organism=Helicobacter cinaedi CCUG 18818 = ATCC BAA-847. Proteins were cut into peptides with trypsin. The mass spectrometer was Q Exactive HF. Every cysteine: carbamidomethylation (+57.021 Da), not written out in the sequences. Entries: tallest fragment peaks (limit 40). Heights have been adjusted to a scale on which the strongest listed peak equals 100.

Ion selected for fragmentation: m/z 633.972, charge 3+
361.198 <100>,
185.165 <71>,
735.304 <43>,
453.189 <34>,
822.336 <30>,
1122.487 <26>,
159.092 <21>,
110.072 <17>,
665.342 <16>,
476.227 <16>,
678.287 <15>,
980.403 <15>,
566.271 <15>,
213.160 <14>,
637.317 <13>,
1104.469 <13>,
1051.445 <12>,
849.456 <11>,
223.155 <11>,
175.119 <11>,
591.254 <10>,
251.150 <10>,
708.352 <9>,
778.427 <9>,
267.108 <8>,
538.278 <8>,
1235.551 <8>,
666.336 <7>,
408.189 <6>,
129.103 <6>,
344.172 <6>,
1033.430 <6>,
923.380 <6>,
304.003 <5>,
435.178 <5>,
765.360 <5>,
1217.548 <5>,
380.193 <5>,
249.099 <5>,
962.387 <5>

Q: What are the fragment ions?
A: 175.119 = y1 +R; 361.198 = y2 +W; 476.227 = y3 +D; 591.254 = y4 +D; 678.287 = y5 +S; 735.304 = y6 +G; 822.336 = y7 +S; 923.380 = y8 +T; 980.403 = y9 +G; 1051.445 = y10 +A; 1122.487 = y11 +A; 1235.551 = y12 +I; 213.160 = b2 +VI; 665.342 = b5 +WEH; 778.427 = b6 +I; 849.456 = b7 +A; 344.172 = y2-17; 453.189 = y8-18^2; 962.387 = y9-18; 1033.430 = y10-18; 1104.469 = y11-18; 1217.548 = y12-18; 185.165 = a2; 223.155 = int(HI-28); 249.099 = int(EH-18); 251.150 = int(HI); 267.108 = int(EH); 380.193 = int(EHI); 566.271 = int(IWEH); 110.072 = imm H; 159.092 = imm W

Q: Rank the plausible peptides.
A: VIWEHIAAGTSGSDDWR
Est. probability: 99%

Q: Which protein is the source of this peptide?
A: Secreted protein (hcp, A0AAI8MNA1), residues 151 to 167.

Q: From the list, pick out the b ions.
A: b2, b5, b6 and b7.